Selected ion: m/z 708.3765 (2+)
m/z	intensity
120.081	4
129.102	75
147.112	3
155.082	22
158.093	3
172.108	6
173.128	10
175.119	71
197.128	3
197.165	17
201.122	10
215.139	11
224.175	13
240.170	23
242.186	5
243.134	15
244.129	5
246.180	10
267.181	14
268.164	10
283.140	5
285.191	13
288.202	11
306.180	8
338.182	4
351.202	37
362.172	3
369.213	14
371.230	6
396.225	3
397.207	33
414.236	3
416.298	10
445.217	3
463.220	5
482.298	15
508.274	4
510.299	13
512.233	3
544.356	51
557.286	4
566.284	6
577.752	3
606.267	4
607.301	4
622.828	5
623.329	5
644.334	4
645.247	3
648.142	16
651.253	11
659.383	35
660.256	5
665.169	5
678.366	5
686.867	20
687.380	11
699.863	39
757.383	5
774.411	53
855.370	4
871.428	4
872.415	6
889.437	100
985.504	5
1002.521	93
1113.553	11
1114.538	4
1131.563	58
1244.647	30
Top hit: (carb)-KLEIDDDQKLR (prob. 90%)
PTMs: carbamylation on the N-terminus; Elemental formula: C59H102N18O22; Theoretical neutral mass: 1414.7416 Da; Error: -2.2 ppm; Share of listed intensity explained: 64%; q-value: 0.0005; Neutral mass: 1414.738 Da
Peak identities: y(1)-NH3 at 158.093; b(1) at 172.108; y(1) at 175.119; internal-LE-CO at 215.139; internal-KL at 242.186; internal-LE at 243.134; b(2)-H2O at 267.181; b(2)-NH3 at 268.164; b(2) at 285.191; y(2) at 288.202; b(3)-H2O at 396.225; b(3)-NH3 at 397.207; b(3) at 414.236; y(3) at 416.298; y(7)^2 at 445.217; y(4) at 544.356; y(9)-H2O^2 at 557.286; y(9)^2 at 566.284; y(10)^2 at 622.828; y(10)^2+i at 623.329; y(5) at 659.383; p-NH3^2 at 699.863; y(6) at 774.411; b(7)-NH3 at 855.370; y(7)-H2O at 871.428; y(7) at 889.437; y(8)-NH3 at 985.504; y(8) at 1002.521; y(9)-H2O at 1113.553; y(9)-NH3 at 1114.538; y(9) at 1131.563; y(10) at 1244.647

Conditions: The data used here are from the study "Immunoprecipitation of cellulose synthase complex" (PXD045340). The analysed material came from Arabidopsis thaliana. Conditions of this sample: material: seedlings; genotype: expressing LTi6b-GFP; treatment: control bait LTi6b-GFP; time: 10 days old; extract: GFP-Trap immunoprecipitation, on-bead trypsin digest. Peptides were produced with trypsin as the protease. Acquired on Q Exactive with HCD.